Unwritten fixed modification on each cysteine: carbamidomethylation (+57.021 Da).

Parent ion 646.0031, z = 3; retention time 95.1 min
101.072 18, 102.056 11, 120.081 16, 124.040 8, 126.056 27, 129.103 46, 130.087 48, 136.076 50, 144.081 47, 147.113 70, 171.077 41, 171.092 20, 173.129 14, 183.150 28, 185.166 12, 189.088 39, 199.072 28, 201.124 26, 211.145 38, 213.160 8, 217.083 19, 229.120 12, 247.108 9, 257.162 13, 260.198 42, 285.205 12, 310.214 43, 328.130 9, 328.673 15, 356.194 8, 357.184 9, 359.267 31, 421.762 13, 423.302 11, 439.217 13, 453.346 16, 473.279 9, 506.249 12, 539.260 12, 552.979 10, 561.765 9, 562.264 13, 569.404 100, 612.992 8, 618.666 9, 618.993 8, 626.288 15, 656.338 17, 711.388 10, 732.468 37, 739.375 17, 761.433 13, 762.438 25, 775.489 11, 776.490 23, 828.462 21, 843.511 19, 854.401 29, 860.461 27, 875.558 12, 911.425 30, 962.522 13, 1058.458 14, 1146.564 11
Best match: ESPSRSIDGM[Oxidation]QYPIVIK (prob. 0.90)
Intensity explained: 66%
Protein match: L-2-hydroxyglutarate dehydrogenase, mitochondrial (L2HGDH, Q9H9P8)
Protein positions: 227-243
Order not fixed by the main ion series: E1-S2, P3-Q11, P13-I14
Identified fragments:
569.40  y(5)
147.11  y(1)
136.08  Imm-Y
130.09  y(1)-NH3
129.10  y(1)-H2O
310.21  internal PIV
260.20  y(2)
189.09  a(2)
211.15  internal PI
732.47  y(6)
359.27  y(3)
911.43  b(9)-H2O
854.40  b(8)-H2O
199.07  b(2)-H2O
183.15  internal PI-CO
860.46  y(15)++
201.12  internal SI
828.46  y(15)-CH4SO++
217.08  b(2)
101.07  Imm-Q
739.38  b(7)-H2O
656.34  internal PSRSID
626.29  b(6)-H2O
173.13  internal SI-CO
1058.46  b(10)-H2O
185.17  internal IV-CO
229.12  internal ID
285.21  y(5)++
539.26  b(5)-H2O
102.06  a(1)
473.28  internal YPIV
213.16  internal IV

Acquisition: Sampled organism(s): Homo sapiens. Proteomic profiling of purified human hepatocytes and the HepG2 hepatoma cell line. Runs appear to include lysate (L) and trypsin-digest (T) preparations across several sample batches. The protein sample was treated with trypsin for digestion. Dissociation method: HCD.